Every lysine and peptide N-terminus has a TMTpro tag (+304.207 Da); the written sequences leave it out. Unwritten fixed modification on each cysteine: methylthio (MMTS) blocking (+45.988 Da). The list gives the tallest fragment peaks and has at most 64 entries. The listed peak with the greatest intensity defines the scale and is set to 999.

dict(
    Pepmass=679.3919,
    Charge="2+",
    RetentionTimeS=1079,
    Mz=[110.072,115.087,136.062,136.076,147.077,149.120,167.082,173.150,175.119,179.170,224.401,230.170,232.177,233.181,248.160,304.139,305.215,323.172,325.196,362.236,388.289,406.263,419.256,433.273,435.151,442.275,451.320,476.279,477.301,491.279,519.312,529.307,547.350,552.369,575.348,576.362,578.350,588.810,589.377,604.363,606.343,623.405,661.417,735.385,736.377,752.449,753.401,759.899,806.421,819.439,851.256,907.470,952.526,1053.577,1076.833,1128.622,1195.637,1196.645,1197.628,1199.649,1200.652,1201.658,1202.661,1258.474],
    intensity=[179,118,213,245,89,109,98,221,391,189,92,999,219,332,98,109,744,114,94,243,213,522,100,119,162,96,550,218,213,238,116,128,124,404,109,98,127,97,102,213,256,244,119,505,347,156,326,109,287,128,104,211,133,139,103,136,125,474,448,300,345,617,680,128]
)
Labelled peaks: tag ion = 305.215 | y1 = 451.320 | b1 = 406.263 | b4 = 735.385 | y2 = 552.369 | b5 = 806.421 | b3 = 606.343 | y3 = 623.405 | b2 = 477.301 | b6 = 907.470 | y4 = 752.449 | y6 = 952.526 | a3 = 578.350
Sequences that fit:
* TAEEATK, probability 0.99
Chemical formula: C46[13C]14H102N10[15N]4O20
Intensity explained: 29%
Bond coverage: 6 of 6
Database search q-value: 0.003
Precursor neutral mass: 1356.769 Da
Cleavage: one end was not made by the enzyme

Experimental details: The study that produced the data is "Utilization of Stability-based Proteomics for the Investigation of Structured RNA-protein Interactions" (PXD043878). In terms of species, the sample is from Homo sapiens. The digest was prepared with trypsin. Data were collected with HCD fragmentation on Orbitrap Exploris 480.